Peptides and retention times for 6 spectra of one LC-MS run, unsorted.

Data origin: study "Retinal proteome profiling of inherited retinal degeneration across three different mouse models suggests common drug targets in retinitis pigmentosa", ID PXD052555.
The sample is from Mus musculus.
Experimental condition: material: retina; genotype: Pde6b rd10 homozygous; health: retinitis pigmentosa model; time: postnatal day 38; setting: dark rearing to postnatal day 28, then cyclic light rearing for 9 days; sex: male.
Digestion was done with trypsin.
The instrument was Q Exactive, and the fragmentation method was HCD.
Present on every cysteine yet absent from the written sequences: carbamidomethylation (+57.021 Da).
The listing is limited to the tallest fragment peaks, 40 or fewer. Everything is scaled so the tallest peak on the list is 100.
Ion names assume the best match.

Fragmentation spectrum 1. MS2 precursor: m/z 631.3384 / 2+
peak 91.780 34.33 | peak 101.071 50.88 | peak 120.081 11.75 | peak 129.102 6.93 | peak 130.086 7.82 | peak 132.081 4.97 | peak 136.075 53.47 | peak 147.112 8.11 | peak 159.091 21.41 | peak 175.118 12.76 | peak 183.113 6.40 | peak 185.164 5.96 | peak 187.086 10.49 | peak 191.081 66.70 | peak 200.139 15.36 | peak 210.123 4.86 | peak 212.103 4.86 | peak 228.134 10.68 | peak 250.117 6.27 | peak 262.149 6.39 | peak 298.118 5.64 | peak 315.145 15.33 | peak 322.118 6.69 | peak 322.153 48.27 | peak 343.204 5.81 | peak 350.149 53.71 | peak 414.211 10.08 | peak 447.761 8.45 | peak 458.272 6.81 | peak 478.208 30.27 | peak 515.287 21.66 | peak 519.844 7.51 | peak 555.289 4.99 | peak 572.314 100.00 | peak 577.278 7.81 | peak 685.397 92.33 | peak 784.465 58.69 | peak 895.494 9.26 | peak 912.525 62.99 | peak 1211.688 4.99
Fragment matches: [(101.07, "immonium Q"), (136.08, "immonium Y"), (159.09, "immonium W"), (175.12, "y1+"), (200.14, "internal QV-CO"), (212.10, "internal GGP"), (228.13, "internal QV"), (262.15, "y2+"), (315.15, "internal WQ"), (322.15, "a2+"), (343.20, "y7++"), (350.15, "b2+"), (414.21, "internal WQV"), (447.76, "y9-H2O++"), (458.27, "y4+"), (478.21, "b3+"), (515.29, "y5+"), (555.29, "y6-NH3+"), (572.31, "y6+"), (577.28, "b4+"), (685.40, "y7+"), (784.47, "y8+"), (895.49, "y9-NH3+"), (912.53, "y9+")]
Best candidate: YWQVLGGPVSR
Chance of being right: 99%
Lower-ranked matches: nothing close
Eluted at 89.2 min

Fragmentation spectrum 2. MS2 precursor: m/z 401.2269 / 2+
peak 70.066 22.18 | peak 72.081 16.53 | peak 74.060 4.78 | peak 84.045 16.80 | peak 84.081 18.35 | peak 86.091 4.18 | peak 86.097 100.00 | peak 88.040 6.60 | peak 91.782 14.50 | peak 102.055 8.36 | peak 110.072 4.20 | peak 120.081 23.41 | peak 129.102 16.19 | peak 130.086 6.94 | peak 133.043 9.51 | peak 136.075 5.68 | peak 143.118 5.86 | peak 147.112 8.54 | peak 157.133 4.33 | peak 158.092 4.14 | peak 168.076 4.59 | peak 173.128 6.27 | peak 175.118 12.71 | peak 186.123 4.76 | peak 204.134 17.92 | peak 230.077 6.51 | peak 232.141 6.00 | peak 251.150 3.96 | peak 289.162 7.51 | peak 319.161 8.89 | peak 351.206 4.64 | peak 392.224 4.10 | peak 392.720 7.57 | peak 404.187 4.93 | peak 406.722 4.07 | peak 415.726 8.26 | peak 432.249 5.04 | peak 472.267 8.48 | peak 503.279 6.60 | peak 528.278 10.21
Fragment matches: [(84.05, "immonium Q-NH3"), (84.08, "immonium K-NH3"), (86.10, "immonium L/I"), (88.04, "immonium D"), (129.10, "y1-H2O+"), (130.09, "y1-NH3+"), (147.11, "y1+"), (158.09, "a2+"), (168.08, "b2-H2O+"), (186.12, "y2-H2O+"), (204.13, "y2+"), (319.16, "y3+"), (392.22, "prec-H2O++"), (432.25, "y4+"), (503.28, "y5+")]
Best candidate: QGLALDGK
Chance of being right: 99%
Lower-ranked matches: nothing close
Eluted at 35.6 min

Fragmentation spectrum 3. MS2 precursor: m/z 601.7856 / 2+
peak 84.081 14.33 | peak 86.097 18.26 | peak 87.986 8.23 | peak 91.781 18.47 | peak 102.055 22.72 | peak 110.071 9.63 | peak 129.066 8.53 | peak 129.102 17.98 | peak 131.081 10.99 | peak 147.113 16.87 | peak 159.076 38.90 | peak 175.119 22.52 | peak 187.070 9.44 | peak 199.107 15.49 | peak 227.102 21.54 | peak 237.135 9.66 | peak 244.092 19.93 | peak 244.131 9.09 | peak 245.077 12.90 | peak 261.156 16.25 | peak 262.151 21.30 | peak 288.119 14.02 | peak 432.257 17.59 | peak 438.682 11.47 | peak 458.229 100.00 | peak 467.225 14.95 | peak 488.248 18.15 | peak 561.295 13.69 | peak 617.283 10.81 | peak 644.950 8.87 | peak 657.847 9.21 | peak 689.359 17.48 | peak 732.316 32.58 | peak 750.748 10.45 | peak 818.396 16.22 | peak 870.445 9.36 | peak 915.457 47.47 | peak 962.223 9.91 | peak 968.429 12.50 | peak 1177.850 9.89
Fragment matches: [(102.06, "immonium E"), (131.08, "a2+"), (159.08, "b2+"), (175.12, "y1+"), (187.07, "internal GE"), (199.11, "internal EP-CO"), (227.10, "internal EP"), (262.15, "y2+"), (288.12, "b3+"), (432.26, "y4+"), (458.23, "y8++"), (561.30, "y5+"), (689.36, "y6+"), (818.40, "y7+"), (915.46, "y8+")]
Best candidate: TGEPEQEAVSR
Chance of being right: 99%
Lower-ranked matches: nothing close
Eluted at 22.8 min

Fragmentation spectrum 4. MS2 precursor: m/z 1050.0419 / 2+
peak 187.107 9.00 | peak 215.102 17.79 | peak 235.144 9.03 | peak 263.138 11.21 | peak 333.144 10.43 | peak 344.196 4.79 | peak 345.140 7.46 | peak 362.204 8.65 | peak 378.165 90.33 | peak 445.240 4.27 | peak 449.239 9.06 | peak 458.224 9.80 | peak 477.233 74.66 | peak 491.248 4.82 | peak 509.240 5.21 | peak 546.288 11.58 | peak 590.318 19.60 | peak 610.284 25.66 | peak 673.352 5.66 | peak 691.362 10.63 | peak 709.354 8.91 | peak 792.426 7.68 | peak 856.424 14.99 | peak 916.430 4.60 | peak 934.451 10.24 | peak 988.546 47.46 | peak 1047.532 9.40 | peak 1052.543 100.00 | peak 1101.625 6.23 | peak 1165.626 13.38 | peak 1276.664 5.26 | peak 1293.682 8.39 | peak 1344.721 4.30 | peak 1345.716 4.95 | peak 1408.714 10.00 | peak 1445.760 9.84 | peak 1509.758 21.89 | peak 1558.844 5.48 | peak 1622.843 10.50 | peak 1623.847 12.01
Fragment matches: [(187.11, "a2+"), (215.10, "b2+"), (235.14, "internal VY-CO"), (263.14, "internal VY"), (344.20, "y3-H2O+"), (345.14, "internal TDQ"), (362.20, "y3+"), (378.17, "b3+"), (445.24, "y4-CH4SO+"), (449.24, "a4+"), (458.22, "internal ITDQ"), (477.23, "b4+"), (509.24, "y4+"), (546.29, "y5-CH4SO+"), (590.32, "b5+"), (610.28, "y5+"), (673.35, "b6-H2O+"), (691.36, "b6+"), (709.35, "y6+"), (792.43, "y7-CH4SO+"), (856.42, "y7+"), (934.45, "b8+"), (988.55, "y9-CH4SO+"), (1047.53, "b9+"), (1052.54, "y9+"), (1101.63, "y10-CH4SO+"), (1165.63, "y10+"), (1276.66, "y11-NH3+"), (1293.68, "y11+"), (1344.72, "y12-CH4SO+"), (1345.72, "y12-CH4SO+ 13C"), (1408.71, "y12+"), (1445.76, "y13-CH4SO+"), (1509.76, "y13+"), (1558.84, "y14-CH4SO+"), (1622.84, "y14+"), (1623.85, "y14+ 13C")]
Best candidate: DVYVITDQIPVFVTM(+15.99)SQK
Chance of being right: 99%
Lower-ranked matches: nothing close
Eluted at 112.2 min

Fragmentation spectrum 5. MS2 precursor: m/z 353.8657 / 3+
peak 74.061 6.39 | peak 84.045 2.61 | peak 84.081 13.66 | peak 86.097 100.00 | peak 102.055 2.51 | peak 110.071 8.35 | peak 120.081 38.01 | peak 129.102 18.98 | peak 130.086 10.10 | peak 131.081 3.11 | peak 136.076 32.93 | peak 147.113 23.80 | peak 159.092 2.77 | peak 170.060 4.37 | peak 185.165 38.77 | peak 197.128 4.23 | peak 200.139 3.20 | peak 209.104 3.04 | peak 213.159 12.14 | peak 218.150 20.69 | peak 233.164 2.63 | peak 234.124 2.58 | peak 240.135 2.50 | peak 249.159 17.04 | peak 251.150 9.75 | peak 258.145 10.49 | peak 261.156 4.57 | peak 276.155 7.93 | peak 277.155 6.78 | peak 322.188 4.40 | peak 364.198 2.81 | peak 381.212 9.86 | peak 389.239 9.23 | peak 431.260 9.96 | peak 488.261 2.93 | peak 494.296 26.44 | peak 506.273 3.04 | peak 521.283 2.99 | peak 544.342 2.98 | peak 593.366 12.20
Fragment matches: [(74.06, "y1++"), (84.05, "immonium E-H2O"), (84.08, "immonium K-NH3"), (86.10, "immonium L/I"), (102.06, "immonium E"), (110.07, "immonium H"), (120.08, "immonium F"), (129.10, "y1-H2O+"), (130.09, "y1-NH3+"), (147.11, "y1+"), (209.10, "internal HA"), (251.15, "b2+"), (258.15, "y2-H2O+"), (276.16, "y2+"), (322.19, "b3+"), (389.24, "y3+"), (506.27, "b5-H2O+")]
Best candidate: IHATTFIEK
Chance of being right: 99%
Lower-ranked matches: nothing close
Eluted at 43.0 min

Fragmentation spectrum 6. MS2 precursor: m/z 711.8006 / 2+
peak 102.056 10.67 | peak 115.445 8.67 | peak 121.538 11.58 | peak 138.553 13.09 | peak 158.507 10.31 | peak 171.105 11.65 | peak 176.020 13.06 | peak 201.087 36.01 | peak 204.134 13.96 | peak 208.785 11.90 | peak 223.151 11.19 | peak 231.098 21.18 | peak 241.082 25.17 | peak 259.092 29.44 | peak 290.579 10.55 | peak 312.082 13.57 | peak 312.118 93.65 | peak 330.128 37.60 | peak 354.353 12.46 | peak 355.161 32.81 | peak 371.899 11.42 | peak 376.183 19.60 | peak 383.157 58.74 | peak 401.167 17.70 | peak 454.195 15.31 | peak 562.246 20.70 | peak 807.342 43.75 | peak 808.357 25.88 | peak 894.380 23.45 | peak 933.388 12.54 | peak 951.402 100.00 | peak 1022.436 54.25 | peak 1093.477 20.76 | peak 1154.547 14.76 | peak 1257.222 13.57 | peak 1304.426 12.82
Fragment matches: [(102.06, "a1+"), (201.09, "internal EA"), (204.13, "y2+"), (231.10, "a2+"), (241.08, "b2-H2O+"), (259.09, "b2+"), (312.12, "b3-H2O+"), (330.13, "b3+"), (376.18, "y4+"), (383.16, "b4-H2O+"), (401.17, "b4+"), (454.20, "b5-H2O+"), (562.25, "y6+"), (807.34, "y9+"), (894.38, "y10+"), (933.39, "y11-H2O+"), (951.40, "y11+"), (1022.44, "y12+"), (1093.48, "y13+")]
Best candidate: EEAAAGSGSTGEGDGK
Chance of being right: 99%
Lower-ranked matches: nothing close
Eluted at 8.8 min